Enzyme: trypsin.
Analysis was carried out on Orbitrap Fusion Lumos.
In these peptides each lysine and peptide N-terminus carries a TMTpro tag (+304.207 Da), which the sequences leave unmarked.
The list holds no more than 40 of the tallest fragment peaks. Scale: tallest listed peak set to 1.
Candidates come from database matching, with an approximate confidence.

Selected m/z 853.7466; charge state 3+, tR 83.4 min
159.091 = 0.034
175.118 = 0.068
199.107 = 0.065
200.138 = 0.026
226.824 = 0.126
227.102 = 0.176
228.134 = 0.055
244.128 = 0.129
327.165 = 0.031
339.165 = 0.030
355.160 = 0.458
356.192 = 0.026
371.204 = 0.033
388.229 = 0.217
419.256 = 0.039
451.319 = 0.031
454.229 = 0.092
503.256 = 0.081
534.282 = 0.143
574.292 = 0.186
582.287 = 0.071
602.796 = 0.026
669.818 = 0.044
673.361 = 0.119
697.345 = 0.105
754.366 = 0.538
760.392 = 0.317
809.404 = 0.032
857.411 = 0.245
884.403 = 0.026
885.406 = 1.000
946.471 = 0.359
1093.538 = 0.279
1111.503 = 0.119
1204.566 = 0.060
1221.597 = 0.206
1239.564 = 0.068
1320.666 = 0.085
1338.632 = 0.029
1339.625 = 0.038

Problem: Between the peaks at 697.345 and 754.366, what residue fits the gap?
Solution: Between the peaks lies a gap of 57.021, matching glycine (G), for which the residue mass is 57.021.

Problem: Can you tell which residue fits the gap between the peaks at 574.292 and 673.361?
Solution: Spacing 99.069 -> valine (V), residue mass 99.068.

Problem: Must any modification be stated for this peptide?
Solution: No modifications to list.

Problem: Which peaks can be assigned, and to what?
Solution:
159.091 → immonium W
175.118 → y1
199.107 → int. PE-CO
200.138 → int. QV-CO
227.102 → int. PE
228.134 → int. QV
355.160 → int. PEQ
356.192 → int. QVQ
371.204 → y3-NH3
388.229 → y3
419.256 → b1
454.229 → int. PEQV
503.256 → y4
534.282 → b2
574.292 → y5
582.287 → int. PEQVQ
673.361 → y6
697.345 → b3
754.366 → b4
760.392 → y7
857.411 → a5
885.406 → b5
946.471 → y8
1093.538 → y9
1111.503 → b7
1204.566 → y10-NH3
1221.597 → y10
1239.564 → b8
1320.666 → y11
1338.632 → b9
1339.625 → b9 isotope

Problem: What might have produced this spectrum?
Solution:
1. NDYGMPEQVQFWSVADNVR - confident, 99%

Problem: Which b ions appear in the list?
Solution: b1, b2, b3, b4, b5, b7, b8 and b9.